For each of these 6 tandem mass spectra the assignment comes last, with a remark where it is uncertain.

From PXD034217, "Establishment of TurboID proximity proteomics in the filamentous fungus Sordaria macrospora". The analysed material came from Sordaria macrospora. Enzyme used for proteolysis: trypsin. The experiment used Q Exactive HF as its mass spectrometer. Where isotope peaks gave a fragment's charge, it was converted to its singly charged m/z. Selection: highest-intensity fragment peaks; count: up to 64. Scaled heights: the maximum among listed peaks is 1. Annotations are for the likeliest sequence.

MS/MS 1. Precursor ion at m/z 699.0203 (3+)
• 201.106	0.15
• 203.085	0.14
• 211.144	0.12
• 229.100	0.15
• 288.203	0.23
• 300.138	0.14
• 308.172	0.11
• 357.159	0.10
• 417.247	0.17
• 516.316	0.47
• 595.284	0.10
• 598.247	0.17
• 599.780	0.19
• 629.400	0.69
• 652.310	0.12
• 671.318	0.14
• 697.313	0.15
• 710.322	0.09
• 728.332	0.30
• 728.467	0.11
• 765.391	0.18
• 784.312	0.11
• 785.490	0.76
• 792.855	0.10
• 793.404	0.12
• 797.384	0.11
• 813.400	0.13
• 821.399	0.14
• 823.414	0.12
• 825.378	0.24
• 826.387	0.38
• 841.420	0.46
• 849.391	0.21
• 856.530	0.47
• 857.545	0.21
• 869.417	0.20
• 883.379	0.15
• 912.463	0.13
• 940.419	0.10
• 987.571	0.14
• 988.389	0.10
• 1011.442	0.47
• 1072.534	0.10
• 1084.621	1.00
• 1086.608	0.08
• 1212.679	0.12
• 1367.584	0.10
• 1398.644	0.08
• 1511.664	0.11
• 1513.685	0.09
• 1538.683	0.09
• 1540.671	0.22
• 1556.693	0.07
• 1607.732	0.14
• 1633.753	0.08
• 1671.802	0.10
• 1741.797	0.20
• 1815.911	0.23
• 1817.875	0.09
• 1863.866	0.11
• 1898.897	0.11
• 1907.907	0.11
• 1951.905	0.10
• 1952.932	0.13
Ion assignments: PM-CO internal (201.106), MA internal (203.085), PM internal (229.100), y2 (288.203), APM internal (300.138), GAPM internal (357.159), y3 (417.247), y4 (516.316), PTD[Dehydrated]SSQ internal (598.247), y5 (629.400), y6 (728.467), b8 (784.312), y7 (785.490), y8 (856.530), b9 (883.379), y9 (987.571), b11 (1011.442), y10 (1084.621), y12 (1212.679), b15 (1367.584)
Potential peptides:
  ADPTD[Dehydrated]SSQVGAPMAGVLVELR, 35%
  AD[Dehydrated]PTDSSQVGAPMAGVLVELR, 35%
  ADPT[Dehydrated]DSSQVGAPMAGVLVELR, 10%
Same sequence; the site is what is uncertain.

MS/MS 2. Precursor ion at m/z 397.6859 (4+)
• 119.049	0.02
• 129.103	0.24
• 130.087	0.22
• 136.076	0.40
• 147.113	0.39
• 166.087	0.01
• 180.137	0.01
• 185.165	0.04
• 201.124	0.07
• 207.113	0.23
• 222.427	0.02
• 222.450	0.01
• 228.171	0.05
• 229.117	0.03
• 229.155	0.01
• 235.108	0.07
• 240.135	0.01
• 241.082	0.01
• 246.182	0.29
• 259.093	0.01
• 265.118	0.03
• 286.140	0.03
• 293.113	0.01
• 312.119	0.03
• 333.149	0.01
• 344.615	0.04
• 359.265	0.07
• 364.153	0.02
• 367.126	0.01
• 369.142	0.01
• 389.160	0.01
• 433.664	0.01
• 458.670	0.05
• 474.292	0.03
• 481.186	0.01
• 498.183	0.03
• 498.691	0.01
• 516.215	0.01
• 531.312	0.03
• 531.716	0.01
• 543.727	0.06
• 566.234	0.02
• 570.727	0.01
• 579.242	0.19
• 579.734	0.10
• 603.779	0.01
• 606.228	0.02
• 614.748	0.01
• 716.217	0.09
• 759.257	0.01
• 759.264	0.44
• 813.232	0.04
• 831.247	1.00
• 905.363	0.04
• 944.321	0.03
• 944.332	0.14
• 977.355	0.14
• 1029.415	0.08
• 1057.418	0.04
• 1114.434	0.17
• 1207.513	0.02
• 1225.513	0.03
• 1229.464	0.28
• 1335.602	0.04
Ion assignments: y1-H2O (129.103), y1-NH3 (130.087), Imm-Y (136.076), y1 (147.113), y3 2+ (180.137), DL-CO internal (201.124), a2 (207.113), y2-H2O (228.171), DL internal (229.117), y2-NH3 (229.155), b2 (235.108), y2 (246.182), YE-CO internal (265.118), LGD internal (286.140), YE internal (293.113), y3 (359.265), b3 (364.153), y4 (474.292), y5 (531.312), b6 (716.217), b7-H2O (813.232), b7 (831.247), b8 (944.332), a9 (1029.415), b9 (1057.418), b10 (1114.434), b11 (1229.464), y12-H2O (1335.602)
Potential peptides:
  AYEEANDLLGDIVK and a calcium ion in place of two protons (+37.947 Da), position not fixed by the fragments, 90%

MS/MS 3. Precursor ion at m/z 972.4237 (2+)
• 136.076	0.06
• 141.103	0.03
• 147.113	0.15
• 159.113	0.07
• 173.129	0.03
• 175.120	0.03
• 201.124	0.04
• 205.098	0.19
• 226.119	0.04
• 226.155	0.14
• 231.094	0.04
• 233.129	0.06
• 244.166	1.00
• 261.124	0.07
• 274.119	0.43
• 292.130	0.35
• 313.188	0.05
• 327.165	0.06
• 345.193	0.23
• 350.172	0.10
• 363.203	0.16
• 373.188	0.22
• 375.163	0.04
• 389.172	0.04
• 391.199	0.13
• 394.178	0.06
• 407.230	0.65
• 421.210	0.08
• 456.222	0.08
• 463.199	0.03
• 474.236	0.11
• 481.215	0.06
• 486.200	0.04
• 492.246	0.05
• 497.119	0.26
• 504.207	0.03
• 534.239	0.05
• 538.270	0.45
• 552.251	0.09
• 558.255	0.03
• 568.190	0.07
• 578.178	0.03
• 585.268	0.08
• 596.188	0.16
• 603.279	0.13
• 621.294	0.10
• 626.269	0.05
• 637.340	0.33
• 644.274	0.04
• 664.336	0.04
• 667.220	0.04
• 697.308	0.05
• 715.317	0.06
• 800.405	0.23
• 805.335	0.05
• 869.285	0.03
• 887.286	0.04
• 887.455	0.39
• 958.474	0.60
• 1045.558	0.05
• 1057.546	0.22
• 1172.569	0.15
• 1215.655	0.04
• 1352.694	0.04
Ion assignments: Imm-Y (136.076), y1 (147.113), VT-CO internal (173.129), VT internal (201.124), b2 (205.098), y2-H2O (226.155), YP-CO internal (233.129), y2 (244.166), YP internal (261.124), b3-H2O (274.119), b3 (292.130), SYV internal (350.172), a4 (363.203), b4-H2O (373.188), b4 (391.199), YVM internal (394.178), y3 (407.230), VASY internal (421.210), b5-H2O (474.236), SYVM internal (481.215), b5 (492.246), TEC[Trioxidation]D internal (497.119), y4 (538.270), b6-H2O (603.279), b6 (621.294), y5 (637.340), y6 (800.405), y8 (958.474), y9 (1057.546), y10 (1172.569)
Potential peptides:
  FGSVTEC[Trioxidation]DVASYVMYPK, 90%

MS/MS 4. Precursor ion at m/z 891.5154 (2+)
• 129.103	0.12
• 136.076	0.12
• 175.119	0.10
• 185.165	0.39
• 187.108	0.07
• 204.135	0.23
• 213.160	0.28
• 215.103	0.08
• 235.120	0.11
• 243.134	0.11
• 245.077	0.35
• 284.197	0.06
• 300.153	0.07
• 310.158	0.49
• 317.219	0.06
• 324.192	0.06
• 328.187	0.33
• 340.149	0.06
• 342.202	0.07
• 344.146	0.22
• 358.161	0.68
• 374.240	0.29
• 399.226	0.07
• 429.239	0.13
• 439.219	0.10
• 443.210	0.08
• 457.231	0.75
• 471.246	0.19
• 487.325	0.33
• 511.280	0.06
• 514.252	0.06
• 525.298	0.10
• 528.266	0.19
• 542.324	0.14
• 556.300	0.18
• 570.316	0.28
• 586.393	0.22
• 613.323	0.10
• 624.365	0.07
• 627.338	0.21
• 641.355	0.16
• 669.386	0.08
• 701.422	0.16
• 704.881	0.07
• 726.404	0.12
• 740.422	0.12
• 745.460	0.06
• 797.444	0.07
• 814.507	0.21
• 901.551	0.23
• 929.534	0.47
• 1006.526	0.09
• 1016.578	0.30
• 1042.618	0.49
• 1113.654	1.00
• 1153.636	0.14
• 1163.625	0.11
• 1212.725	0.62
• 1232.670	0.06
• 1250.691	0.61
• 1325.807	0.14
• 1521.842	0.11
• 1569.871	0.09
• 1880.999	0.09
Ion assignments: none made
Potential peptides: none found

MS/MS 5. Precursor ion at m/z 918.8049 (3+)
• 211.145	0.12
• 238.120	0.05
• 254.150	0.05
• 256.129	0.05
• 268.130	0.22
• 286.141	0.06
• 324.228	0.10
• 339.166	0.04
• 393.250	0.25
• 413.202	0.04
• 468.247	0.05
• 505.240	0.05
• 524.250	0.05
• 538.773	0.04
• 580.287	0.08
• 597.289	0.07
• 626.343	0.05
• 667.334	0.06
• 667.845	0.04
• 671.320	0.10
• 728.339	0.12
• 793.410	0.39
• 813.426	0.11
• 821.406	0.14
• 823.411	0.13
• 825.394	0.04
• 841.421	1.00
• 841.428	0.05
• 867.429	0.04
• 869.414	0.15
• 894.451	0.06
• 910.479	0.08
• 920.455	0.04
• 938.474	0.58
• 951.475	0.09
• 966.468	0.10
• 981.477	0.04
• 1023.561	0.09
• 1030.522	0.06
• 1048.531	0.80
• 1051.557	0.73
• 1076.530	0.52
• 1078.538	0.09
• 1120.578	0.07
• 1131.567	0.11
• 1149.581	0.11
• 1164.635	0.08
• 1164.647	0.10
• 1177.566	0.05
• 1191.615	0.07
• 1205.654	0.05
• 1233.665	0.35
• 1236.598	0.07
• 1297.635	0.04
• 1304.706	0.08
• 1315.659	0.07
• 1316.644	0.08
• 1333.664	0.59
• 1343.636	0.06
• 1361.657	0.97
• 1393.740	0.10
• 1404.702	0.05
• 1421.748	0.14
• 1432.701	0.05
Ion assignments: none made
Potential peptides: unknown

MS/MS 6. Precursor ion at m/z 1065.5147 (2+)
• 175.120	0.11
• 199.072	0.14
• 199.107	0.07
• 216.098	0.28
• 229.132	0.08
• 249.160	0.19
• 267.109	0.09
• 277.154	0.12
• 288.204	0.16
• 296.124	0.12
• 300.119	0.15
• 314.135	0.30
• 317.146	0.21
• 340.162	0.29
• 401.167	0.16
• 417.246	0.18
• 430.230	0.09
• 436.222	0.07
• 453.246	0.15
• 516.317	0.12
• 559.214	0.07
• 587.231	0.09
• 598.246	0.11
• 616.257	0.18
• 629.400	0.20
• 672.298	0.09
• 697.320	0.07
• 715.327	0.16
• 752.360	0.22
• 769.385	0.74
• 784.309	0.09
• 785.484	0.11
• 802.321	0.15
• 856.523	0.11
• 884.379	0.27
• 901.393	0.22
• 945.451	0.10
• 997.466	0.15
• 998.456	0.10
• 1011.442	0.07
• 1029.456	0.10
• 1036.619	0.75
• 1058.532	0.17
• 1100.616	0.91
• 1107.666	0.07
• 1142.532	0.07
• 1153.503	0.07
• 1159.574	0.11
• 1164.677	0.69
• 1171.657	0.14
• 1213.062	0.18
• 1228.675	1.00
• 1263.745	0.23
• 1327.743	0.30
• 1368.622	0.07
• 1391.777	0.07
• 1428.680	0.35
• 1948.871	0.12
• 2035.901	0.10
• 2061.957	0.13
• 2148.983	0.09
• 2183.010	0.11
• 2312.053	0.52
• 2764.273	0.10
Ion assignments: y1 (175.120), y2 (288.204), DPT-H2O internal (296.124), DPT internal (314.135), PTDS internal (401.167), y3 (417.246), y4 (516.317), b6 (587.231), PTDSSQ internal (616.257), y5 (629.400), b8-H2O (784.309), y7 (785.484), b8 (802.321), y8 (856.523), b9 (901.393), b11-H2O (1011.442), b11 (1029.456), y10-CH4SO (1036.619), y10 (1100.616), y12-CH4SO (1164.677), y11 (1171.657), y12 (1228.675), y13-CH4SO (1263.745), y13 (1327.743)
Potential peptides:
  ADPTDSSQVGAPM[Oxidation]AGVLVELR selected as M+1, 90%